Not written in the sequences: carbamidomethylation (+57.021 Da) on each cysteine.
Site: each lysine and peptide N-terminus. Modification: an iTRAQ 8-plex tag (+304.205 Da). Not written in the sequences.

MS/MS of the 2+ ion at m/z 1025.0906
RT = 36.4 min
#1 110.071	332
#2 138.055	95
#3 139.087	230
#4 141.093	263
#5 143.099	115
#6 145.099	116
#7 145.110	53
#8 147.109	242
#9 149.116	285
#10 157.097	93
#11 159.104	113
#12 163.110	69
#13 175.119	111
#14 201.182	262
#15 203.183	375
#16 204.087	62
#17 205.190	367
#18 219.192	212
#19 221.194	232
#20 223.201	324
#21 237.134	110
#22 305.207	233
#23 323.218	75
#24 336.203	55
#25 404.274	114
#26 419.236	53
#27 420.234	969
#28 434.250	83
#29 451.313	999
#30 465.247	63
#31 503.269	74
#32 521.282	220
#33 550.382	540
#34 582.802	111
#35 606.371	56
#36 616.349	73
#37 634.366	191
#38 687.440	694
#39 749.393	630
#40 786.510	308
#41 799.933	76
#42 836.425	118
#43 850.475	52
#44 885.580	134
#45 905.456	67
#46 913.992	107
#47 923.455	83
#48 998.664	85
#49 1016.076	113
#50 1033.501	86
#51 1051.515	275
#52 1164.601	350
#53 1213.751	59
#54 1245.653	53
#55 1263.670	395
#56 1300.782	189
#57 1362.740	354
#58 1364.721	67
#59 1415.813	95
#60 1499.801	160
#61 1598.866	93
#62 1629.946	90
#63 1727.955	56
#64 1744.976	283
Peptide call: DTLDSSQLVVHVK
Estimated confidence: 99%
Close rivals: none
Formula: C76[13C]14H153N23[15N]2O28 | Theoretical neutral mass: 2048.1727 Da | Precursor mass error: -3.0 ppm | Share of listed intensity explained: 62% | Protein match: Uncharacterized protein (C7M84_003471, A0A423TMY5) | Species: Penaeus vannamei | Measured neutral mass: 2048.167 Da
Marked peaks:
110.071	imm(H)
237.134	internal VH
336.203	internal VVH
420.234	b1
451.313	y1
503.269	b2-H2O
521.282	b2
550.382	y2
606.371	a3
616.349	b3-H2O
634.366	b3
687.440	y3
749.393	b4
786.510	y4
799.933	b12²⁺
836.425	b5
885.580	y5
905.456	b6-H2O
923.455	b6
998.664	y6
1016.076	precursor-H2O²⁺
1033.501	b7-H2O
1051.515	b7
1164.601	b8
1213.751	y8
1245.653	b9-H2O
1263.670	b9
1300.782	y9
1362.740	b10
1415.813	y10
1499.801	b11
1598.866	b12
1629.946	y12

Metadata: Organism of origin: Penaeus vannamei. The sample: material: hepatopancreas; treatment: white spot syndrome virus infection; time: 12 h post infection. Proteins were digested with trypsin. Data acquired on Q Exactive HF.